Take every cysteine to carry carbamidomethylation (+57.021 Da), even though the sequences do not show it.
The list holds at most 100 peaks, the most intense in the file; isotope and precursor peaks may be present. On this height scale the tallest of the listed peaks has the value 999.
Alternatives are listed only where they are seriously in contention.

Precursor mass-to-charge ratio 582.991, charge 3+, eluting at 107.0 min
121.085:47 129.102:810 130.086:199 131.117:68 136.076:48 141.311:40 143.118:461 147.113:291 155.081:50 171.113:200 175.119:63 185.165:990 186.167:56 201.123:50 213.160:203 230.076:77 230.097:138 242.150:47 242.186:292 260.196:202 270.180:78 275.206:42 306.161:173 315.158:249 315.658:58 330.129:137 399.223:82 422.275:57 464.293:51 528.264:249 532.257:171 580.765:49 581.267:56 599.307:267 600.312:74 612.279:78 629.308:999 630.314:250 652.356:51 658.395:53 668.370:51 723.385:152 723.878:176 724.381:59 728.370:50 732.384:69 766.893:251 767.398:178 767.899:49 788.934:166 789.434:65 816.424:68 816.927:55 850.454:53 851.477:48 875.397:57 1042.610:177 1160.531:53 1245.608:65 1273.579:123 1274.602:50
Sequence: GLIQEDLKEAVEFKK - 0.99
Modified residues: none
Chemical formula: C79H131N19O25
Bond coverage: 7 of 14
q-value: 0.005
Protein match: ATP synthase F(0) complex subunit B2, mitochondrial (asb-2, Q19126)
Neutral mass: 1745.951 Da
Explained peaks: y1-H2O+ (129.102), y1-NH3+ (130.086), a2+ (143.118), y1+ (147.113), b2+ (171.113), y2+ (275.206), y3+ (422.275), y11++ (668.370), y12-H2O++ (723.385), y12-NH3++ (723.878), y12-NH3++ isotope (724.381), b13-NH3++ (728.370), y12++ (732.384), y13++ (788.934), y13++ isotope (789.434), y7+ (850.454)

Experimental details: Organism: Caenorhabditis elegans. Recorded for this sample: material: whole animals, neuronal proteins labelled by TurboID; genotype: pan-neuronal pkc-1(A160E) gain of function; pan-neuronal TurboID; time: young adult; extract: streptavidin-enriched proteins, total peptides. The sample was digested using trypsin. Data were collected with HCD fragmentation on Q Exactive HF.